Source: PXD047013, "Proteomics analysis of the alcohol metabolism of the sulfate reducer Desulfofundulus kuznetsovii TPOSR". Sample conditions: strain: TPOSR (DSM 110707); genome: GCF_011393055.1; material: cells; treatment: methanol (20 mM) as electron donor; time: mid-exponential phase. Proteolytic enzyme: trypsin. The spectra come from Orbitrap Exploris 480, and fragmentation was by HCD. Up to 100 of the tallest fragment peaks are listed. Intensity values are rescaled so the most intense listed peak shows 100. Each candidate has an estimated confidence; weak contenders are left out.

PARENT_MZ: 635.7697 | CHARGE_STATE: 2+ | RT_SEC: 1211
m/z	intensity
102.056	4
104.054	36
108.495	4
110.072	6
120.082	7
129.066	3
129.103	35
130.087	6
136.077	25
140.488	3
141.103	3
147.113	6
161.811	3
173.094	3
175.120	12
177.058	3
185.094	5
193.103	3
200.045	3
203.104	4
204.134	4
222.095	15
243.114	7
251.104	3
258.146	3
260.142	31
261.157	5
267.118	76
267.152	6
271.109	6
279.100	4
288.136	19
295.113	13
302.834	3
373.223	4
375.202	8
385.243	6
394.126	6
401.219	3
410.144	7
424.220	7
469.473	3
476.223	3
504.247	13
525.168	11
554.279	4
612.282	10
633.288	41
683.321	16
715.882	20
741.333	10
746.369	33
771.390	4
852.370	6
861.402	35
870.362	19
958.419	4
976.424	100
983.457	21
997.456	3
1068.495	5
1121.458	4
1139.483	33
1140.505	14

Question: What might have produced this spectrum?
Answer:
* MYDDIEEAER [99%]

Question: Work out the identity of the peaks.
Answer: 102.06 E immonium, 104.05 M immonium, 136.08 Y immonium, 175.12 y1, 251.10 internal YD-CO, 267.12 a2, 279.10 internal YD, 295.11 b2, 375.20 y3, 394.13 internal YDD, 410.14 b3, 504.25 y4, 525.17 b4, 633.29 y5, 746.37 y6, 861.40 y7, 958.42 y8-H2O, 976.42 y8, 1139.48 y9

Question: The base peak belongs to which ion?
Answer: m/z 976.424 is y8: the last 8 residues (DDIEEAER), charge 1+.